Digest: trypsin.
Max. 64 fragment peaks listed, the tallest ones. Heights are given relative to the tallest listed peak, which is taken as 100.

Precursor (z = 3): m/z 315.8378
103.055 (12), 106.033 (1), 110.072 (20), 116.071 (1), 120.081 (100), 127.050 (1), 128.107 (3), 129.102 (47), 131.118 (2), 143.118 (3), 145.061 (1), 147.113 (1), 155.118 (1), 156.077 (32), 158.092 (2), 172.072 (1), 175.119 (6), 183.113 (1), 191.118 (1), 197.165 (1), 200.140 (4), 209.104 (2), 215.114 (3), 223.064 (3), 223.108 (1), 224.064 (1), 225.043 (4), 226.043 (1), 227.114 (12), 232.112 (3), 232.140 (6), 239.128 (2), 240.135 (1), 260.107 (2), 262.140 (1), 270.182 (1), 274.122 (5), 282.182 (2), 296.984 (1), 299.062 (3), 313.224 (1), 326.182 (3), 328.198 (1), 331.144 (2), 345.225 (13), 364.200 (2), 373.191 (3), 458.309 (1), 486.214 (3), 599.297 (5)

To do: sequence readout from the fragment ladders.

The precursor appears at m/z 315.8378 with charge 3+; its neutral mass is 944.492 Da.

Take water plus a proton (19.018) as the start and read the y series from the C-terminus:
y1 156.077: +137.059 = H
y2 227.114: +71.037 = A
y3 326.182: +99.068 = V
y4 486.214: +160.032 = C(+57.02)
y5 599.297: +113.083 = L/I
MH+ minus the last y ion: 346.20 = a gap (residues unknown)

Combined: [gap 346.20]LC[Carbamidomethyl]VAH. These steps give only the mass of each gap. L = Leu or Ile.

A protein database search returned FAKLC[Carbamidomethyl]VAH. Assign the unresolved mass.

Gap 346.20 -> FAK (346.200)
Peptide mass: 944.490 Da (calculated).

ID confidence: 0.99
Fragment matches:
110.072 → H immonium
120.081 → F immonium
156.077 → y1+
191.118 → a2+
200.140 → int. AK
209.104 → y2-H2O+
227.114 → y2+
232.112 → int. C[Carbamidomethyl]V-CO
260.107 → int. C[Carbamidomethyl]V
274.122 → int. LC[Carbamidomethyl]
313.224 → int. AKL
326.182 → y3+
331.144 → int. C[Carbamidomethyl]VA
364.200 → y6++
373.191 → int. LC[Carbamidomethyl]V
486.214 → y4+
599.297 → y5+